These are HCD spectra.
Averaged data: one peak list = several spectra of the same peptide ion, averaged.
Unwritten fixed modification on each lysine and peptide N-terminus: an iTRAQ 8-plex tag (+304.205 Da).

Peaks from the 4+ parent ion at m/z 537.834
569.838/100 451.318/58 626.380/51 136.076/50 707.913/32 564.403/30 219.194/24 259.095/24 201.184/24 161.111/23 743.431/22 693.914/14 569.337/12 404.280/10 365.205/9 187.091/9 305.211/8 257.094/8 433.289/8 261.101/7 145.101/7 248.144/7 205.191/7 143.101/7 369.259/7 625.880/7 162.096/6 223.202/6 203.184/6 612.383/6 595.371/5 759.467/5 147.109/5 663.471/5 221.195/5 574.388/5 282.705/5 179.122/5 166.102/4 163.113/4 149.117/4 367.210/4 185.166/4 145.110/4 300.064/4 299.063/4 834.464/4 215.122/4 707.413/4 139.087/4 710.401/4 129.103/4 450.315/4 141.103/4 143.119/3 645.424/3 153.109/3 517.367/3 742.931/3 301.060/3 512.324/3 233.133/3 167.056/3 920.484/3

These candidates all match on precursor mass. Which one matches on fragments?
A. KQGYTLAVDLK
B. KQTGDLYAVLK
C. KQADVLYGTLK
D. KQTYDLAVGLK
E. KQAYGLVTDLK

B
Matched b and y ion counts: 5 for A, 11 for B, 5 for C, 5 for D and 5 for E.

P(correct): 99%
Fragment annotation: 136.076 immonium Y, 282.705 y2++, 305.211 cleaved tag, 369.259 b1++, 433.289 b2++, 451.318 y1+, 512.324 b4++, 564.403 y2+, 569.838 b5++, 626.380 b6++, 663.471 y3+, 707.913 b7++, 743.431 b8++